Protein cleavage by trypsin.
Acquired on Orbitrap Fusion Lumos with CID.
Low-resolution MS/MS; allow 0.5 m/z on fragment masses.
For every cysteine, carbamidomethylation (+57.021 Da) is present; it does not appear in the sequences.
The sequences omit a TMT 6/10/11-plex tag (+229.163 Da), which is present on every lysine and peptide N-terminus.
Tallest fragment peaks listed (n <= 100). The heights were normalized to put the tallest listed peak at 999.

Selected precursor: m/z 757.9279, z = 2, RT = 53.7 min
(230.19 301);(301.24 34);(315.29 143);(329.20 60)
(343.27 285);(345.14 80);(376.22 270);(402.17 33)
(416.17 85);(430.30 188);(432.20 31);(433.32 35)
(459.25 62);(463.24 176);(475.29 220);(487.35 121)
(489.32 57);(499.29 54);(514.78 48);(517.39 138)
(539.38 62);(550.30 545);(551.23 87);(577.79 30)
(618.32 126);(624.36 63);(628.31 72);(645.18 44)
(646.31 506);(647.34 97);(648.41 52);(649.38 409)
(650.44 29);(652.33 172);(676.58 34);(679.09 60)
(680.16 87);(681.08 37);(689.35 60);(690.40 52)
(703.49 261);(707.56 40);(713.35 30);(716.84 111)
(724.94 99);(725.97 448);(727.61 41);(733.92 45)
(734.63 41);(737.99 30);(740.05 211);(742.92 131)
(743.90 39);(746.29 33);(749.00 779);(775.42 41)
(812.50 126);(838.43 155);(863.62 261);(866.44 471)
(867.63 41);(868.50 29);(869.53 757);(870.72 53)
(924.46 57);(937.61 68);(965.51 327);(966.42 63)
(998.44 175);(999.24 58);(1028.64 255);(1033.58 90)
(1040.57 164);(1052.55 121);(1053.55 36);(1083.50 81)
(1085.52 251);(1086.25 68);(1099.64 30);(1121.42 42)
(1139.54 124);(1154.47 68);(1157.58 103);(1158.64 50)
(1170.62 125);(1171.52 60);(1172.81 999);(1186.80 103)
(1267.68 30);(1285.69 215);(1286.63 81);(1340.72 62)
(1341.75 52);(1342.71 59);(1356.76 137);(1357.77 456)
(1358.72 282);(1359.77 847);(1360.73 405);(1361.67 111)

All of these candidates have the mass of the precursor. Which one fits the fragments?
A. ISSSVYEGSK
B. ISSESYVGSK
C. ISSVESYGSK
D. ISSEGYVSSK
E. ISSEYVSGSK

Answer: D
Matching b and y ions: 15 for A, 13 for B, 11 for C, 19 for D and 13 for E.

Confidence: high
Labelled peaks:
mz,ion
1172.81,y(9)
749.00,p-H2O++
869.53,y(6)
550.30,y(3)
646.31,b(4)
866.44,b(6)
649.38,y(4)
965.51,b(7)
343.27,b(1)
376.22,y(1)
703.49,b(5)
1085.52,y(8)
430.30,b(2)
463.24,y(2)
998.44,y(7)
838.43,a(6)
315.29,a(1)
517.39,b(3)
812.50,y(5)
618.32,a(4)
1139.54,b(9)
1052.55,b(8)
647.34,b(4) M+1
551.23,y(3) M+1
628.31,b(4)-H2O
966.42,b(7) M+1
489.32,a(3)
499.29,b(3)-H2O
870.72,y(6) M+1
867.63,b(6) M+1
1053.55,b(8) M+1
650.44,y(4) M+1